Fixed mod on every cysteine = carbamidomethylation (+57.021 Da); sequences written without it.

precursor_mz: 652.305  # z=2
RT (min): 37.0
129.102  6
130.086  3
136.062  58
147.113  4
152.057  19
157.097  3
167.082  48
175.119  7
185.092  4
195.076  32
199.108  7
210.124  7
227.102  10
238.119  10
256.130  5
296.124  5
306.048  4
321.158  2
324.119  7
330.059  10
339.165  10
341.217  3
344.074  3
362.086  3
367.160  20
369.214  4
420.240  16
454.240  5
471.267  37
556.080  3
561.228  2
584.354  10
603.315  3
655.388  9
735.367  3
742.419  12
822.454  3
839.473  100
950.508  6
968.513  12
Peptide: AS[Phospho]PEPSALPAQR
ID confidence: 99%
Mods: phosphorylation on S2
Matched intensity: 65%
Taxon: Mus musculus
Observed mass: 1302.595 Da
Stretches of unproven order: A1-P3, P9-Q11
Interpreted peaks:
129.102  6 unknown
130.086  3 unknown
136.062  58 unknown
147.113  4 unknown
152.057  19 unknown
157.097  3 int. PS-CO
167.082  48 int. PS-H2O
175.119  7 y1
185.092  4 int. PS
195.076  32 unknown
199.108  7 int. PE-CO
210.124  7 unknown
227.102  10 int. PE
238.119  10 b3-H3PO4
256.130  5 int. PSA
296.124  5 unknown
306.048  4 unknown
321.158  2 unknown
324.119  7 unknown
330.059  10 unknown
339.165  10 unknown
341.217  3 unknown
344.074  3 unknown
362.086  3 unknown
367.160  20 b4-H3PO4
369.214  4 int. PSAL
420.240  16 y8^2+
454.240  5 y4-NH3
471.267  37 y4
556.080  3 unknown
561.228  2 unknown
584.354  10 y5
603.315  3 precursor-H3PO4^2+
655.388  9 y6
735.367  3 b8-H3PO4
742.419  12 y7
822.454  3 y8-NH3
839.473  100 y8
950.508  6 y9-H2O
968.513  12 y9

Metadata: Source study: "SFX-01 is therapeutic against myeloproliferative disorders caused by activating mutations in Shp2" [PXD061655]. The material is from Mus musculus. The study tests whether the sulforaphane complex SFX-01 inhibits hyperactive Shp2 in a Ptpn11 D61G mouse model of Noonan syndrome. For phosphoproteomics, CD11b+ myeloid bone marrow cells from wild-type or Ptpn11 D61G heterozygous mice were treated with PBS or 10 µM SFX-01 for 2 h, and their phosphopeptides were profiled. Conditions of this sample: material: CD11b+ myeloid bone marrow cells; genotype: Ptpn11 D61G heterozygous; time: 2 h; medium: serum-free medium; extract: TiO2-enriched phosphopeptides. Proteins were cut into peptides with trypsin. Instrument: Q Exactive.